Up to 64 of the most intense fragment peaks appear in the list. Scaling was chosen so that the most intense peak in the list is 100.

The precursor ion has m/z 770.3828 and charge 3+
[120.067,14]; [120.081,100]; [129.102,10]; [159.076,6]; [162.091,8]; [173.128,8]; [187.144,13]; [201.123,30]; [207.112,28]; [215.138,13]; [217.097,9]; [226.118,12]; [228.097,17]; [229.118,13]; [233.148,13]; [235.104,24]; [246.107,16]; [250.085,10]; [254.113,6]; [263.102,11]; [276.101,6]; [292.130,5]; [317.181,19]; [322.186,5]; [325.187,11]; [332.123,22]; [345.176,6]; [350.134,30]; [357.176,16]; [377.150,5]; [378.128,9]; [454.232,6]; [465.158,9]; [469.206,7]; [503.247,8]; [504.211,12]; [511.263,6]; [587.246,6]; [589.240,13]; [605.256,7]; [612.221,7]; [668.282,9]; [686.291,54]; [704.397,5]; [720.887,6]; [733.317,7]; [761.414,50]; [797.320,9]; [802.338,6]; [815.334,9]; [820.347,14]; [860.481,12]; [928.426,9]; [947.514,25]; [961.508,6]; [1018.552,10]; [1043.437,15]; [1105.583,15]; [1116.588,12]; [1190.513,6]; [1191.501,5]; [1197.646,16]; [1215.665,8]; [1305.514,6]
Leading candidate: DIQM[+15.9949]TQSPSSLSASVGDRVTIT
Estimated confidence: 99%
Mods: oxidation on M4
Calculated monoisotopic mass: 2308.1217 Da
Error: +2.1 ppm
Intensity explained: 35%
Cleavages seen: 14 of 21
Neutral mass: 2308.127 Da
Matched peaks:
[120.067,14] = y1+; [120.081,100] = none; [129.102,10] = none; [159.076,6] = none; [162.091,8] = none; [173.128,8] = none; [187.144,13] = none; [201.123,30] = a2+; [207.112,28] = none; [215.138,13] = y2-H2O+; [217.097,9] = none; [226.118,12] = none; [228.097,17] = int(SAS-H2O); [229.118,13] = b2+; [233.148,13] = y2+; [235.104,24] = none; [246.107,16] = int(SAS); [250.085,10] = none; [254.113,6] = none; [263.102,11] = none; [276.101,6] = none; [292.130,5] = none; [317.181,19] = none; [322.186,5] = none; [325.187,11] = none; [332.123,22] = none; [345.176,6] = int(SASV); [350.134,30] = none; [357.176,16] = b3+; [377.150,5] = int(QM[+15.9949]T); [378.128,9] = none; [454.232,6] = none; [465.158,9] = none; [469.206,7] = none; [503.247,8] = none; [504.211,12] = b4+; [511.263,6] = none; [587.246,6] = b5-H2O+; [589.240,13] = none; [605.256,7] = b5+; [612.221,7] = none; [668.282,9] = none; [686.291,54] = none; [704.397,5] = y6+; [720.887,6] = none; [733.317,7] = b6+; [761.414,50] = y7+; [797.320,9] = none; [802.338,6] = b7-H2O+; [815.334,9] = none; [820.347,14] = b7+; [860.481,12] = y8+; [928.426,9] = none; [947.514,25] = y9+; [961.508,6] = none; [1018.552,10] = y10+; [1043.437,15] = none; [1105.583,15] = y11+; [1116.588,12] = none; [1190.513,6] = none; [1191.501,5] = none; [1197.646,16] = none; [1215.665,8] = none; [1305.514,6] = none

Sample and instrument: Organism of origin: Homo sapiens. Experimental condition: material: urine; clinical group: healthy; extract: protein fraction (ultrafiltration retentate, digested); fraction: fraction 3-5; method: LC-MS/MS, Q Exactive. MS2 fragmentation method: HCD.